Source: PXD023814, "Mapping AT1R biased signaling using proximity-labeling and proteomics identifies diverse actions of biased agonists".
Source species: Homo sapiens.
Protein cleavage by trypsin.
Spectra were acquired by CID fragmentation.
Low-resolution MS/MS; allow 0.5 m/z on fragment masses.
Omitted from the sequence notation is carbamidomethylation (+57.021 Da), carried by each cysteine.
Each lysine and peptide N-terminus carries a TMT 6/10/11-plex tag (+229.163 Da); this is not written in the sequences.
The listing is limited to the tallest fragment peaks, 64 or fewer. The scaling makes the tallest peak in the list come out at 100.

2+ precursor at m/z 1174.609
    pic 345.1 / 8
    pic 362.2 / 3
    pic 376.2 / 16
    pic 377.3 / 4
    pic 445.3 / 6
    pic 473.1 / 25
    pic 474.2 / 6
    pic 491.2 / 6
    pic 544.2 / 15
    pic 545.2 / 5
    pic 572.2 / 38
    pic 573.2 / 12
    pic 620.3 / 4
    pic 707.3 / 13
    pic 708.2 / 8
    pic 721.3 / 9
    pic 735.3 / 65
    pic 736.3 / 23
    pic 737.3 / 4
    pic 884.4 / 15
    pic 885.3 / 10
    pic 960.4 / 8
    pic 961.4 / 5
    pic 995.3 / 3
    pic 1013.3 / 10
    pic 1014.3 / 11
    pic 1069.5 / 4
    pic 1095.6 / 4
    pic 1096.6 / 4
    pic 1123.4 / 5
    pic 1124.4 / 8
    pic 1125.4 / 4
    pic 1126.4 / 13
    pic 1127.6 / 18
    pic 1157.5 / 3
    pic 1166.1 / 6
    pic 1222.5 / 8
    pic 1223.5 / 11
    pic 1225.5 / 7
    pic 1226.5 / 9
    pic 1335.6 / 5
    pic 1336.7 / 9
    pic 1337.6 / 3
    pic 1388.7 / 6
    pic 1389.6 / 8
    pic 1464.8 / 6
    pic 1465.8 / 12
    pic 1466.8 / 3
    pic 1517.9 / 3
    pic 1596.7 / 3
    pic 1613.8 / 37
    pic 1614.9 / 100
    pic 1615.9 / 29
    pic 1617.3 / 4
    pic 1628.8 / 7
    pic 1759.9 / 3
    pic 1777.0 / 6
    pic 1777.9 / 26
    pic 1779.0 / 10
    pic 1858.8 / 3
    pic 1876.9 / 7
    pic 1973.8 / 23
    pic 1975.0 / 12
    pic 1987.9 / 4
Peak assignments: y1 +K 376.2 | y2 +D 491.2 | y3 +E 620.3 | y4 +T 721.3 | y5 +Y 884.4 | y6 +E 1013.3 | y7 +I 1126.4 | y8 +V 1225.5 | y9 +Y 1388.7 | y11 +PQ 1613.8 | b1 +D 345.1 | b2 +Q 473.1 | b3 +V 572.2 | b4 +Y 735.3 | b6 +PQ 960.4 | b7 +Y 1123.4 | b8 +V 1222.5 | b9 +I 1335.6 | b10 +E 1464.8 | y6-H2O 995.3 | y11-NH3 1596.7 | y12-NH3 1759.9 | y13-NH3 1858.8 | a2 445.3 | a3 544.2 | a4 707.3 | y1 isotope 377.3 | b3 isotope 573.2 | b4 isotope 736.3 | y5 isotope 885.3 | b6 isotope 961.4
Peptide call: DQVYPQYVIEYTEDK (confidence 99%)
Elemental formula: C102[13C]8H164N20[15N]2O34
Explained intensity: 51%
Bonds covered: 13 of 14
Source protein: Zinc finger CCCH-type antiviral protein 1 (ZC3HAV1, Q7Z2W4)
Neutral mass: 2347.203 Da